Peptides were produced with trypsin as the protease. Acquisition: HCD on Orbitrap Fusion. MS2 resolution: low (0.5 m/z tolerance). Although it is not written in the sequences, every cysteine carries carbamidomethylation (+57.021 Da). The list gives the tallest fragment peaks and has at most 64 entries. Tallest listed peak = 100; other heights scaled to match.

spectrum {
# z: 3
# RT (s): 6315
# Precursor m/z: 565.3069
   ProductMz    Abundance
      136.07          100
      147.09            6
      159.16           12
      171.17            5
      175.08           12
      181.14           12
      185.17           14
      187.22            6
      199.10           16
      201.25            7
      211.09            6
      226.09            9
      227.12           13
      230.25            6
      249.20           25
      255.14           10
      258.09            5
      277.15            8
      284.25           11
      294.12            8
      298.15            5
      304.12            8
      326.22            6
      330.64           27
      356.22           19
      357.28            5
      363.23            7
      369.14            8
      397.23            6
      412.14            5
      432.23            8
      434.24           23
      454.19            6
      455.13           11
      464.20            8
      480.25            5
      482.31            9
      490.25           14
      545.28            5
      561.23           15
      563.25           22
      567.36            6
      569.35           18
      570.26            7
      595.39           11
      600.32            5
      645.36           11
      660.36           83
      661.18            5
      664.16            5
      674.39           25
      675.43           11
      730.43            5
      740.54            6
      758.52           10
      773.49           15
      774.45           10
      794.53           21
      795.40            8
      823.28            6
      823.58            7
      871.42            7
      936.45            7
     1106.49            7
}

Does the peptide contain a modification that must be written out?
None.

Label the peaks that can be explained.
175.08: y1 +R | 363.23: y3 +TS | 434.24: y4 +A | 563.25: y5 +E | 660.36: y6 +P | 330.64: y6++ | 823.28: y7 +Y | 412.14: y7++ | 936.45: y8 +L | 1106.49: y10 +GL | 277.15: b2 +LY | 645.36: b6 | 758.52: b7 +L | 871.42: b8 +L | 356.22: b3-H2O | 249.20: a2 | 136.07: imm. Y | 357.28: b3-H2O iso1 | 661.18: y6 iso1

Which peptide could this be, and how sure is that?
LYPTIGLLYPEATSR (prob. 99%)